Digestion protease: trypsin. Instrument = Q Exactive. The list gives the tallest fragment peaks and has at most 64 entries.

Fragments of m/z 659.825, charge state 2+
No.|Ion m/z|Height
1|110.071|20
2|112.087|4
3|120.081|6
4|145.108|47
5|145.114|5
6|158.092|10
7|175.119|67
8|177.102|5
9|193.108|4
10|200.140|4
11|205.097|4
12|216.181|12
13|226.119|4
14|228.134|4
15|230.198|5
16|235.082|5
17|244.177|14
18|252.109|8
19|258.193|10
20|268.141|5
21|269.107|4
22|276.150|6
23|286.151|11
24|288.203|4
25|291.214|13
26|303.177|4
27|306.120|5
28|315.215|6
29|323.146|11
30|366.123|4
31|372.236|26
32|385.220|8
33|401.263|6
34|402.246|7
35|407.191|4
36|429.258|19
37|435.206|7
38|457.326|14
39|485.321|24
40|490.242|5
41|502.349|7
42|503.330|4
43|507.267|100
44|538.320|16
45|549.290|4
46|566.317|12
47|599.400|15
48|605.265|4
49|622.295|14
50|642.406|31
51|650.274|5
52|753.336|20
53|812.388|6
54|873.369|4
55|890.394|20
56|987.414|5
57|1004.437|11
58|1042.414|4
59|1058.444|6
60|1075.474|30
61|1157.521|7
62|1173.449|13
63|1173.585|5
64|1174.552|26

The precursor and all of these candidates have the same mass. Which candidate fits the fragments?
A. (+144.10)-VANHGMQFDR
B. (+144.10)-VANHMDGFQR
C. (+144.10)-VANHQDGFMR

Choose B, (+144.10)-VANHMDGFQR. The b and y ion matches total 9 for A, 14 for B and 9 for C.

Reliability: confident, 99%
Fragment ions:
* 110.071 = immonium H
* 112.087 = immonium R-NH3
* 120.081 = immonium F
* 145.108 = whole tag
* 158.092 = y1-NH3+
* 175.119 = y1+
* 177.102 = int(GF-CO)
* 205.097 = int(GF)
* 216.181 = a1+
* 244.177 = b1+
* 252.109 = int(NH)
* 269.107 = int(HM)
* 286.151 = y2-NH3+
* 303.177 = y2+
* 315.215 = b2+
* 323.146 = int(ANH)
* 401.263 = a3+
* 429.258 = b3+
* 435.206 = b7++
* 490.242 = y4-NH3+
* 507.267 = y4+
* 538.320 = a4+
* 549.290 = b4-NH3+
* 566.317 = b4+
* 605.265 = y5-NH3+
* 622.295 = y5+
* 753.336 = y6+
* 812.388 = b6+
* 873.369 = y7-NH3+
* 890.394 = y7+
* 987.414 = y8-NH3+
* 1004.437 = y8+
* 1058.444 = y9-NH3+
* 1075.474 = y9+